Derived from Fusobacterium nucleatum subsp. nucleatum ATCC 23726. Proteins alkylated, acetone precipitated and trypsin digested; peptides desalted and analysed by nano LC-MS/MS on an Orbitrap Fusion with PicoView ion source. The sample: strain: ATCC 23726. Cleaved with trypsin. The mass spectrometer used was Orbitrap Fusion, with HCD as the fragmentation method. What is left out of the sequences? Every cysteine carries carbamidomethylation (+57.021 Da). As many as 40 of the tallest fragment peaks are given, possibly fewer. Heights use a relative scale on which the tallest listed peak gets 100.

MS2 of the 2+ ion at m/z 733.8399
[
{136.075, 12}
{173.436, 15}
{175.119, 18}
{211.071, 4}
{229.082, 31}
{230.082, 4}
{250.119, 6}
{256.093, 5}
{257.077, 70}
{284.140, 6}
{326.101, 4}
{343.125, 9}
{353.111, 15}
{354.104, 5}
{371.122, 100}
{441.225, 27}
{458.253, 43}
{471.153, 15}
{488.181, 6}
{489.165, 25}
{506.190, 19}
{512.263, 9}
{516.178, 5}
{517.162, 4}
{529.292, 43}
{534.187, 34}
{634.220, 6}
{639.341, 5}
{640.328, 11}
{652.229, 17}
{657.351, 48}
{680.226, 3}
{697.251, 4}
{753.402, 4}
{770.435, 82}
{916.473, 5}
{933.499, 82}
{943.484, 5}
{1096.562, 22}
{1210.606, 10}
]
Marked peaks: 175.119: y1 +R, 458.253: y3 +PW, 529.292: y4 +A, 657.351: y5 +Q, 770.435: y6 +L, 933.499: y7 +Y, 1096.562: y8 +Y, 1210.606: y9 +N, 257.077: b2 +(+26)-DD, 371.122: b3 +N, 534.187: b4 +Y, 697.251: b5 +Y, 441.225: y3-NH3, 512.263: y4-NH3, 640.328: y5-NH3, 753.402: y6-NH3, 916.473: y7-NH3, 353.111: b3-H2O, 516.178: b4-H2O, 517.162: b4-NH3, 680.226: b5-NH3, 229.082: a2, 343.125: a3, 506.190: a4, 284.140: PW internal, 136.075: Y immonium
First choice: (+26)-DDNYYLQAPWR (prob. 85%)
Modified residues: an acetaldehyde adduct on the N-terminus
Calculated monoisotopic mass: 1465.6626 Da
Bond coverage: 8 of 10
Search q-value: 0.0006
Source protein: Oxidoreductase, NAD-binding domain protein (wlbA, D5RFG6)
Location: 164-174
Neutral mass: 1465.665 Da
Stretches of unproven order: D1-D2, P9-W10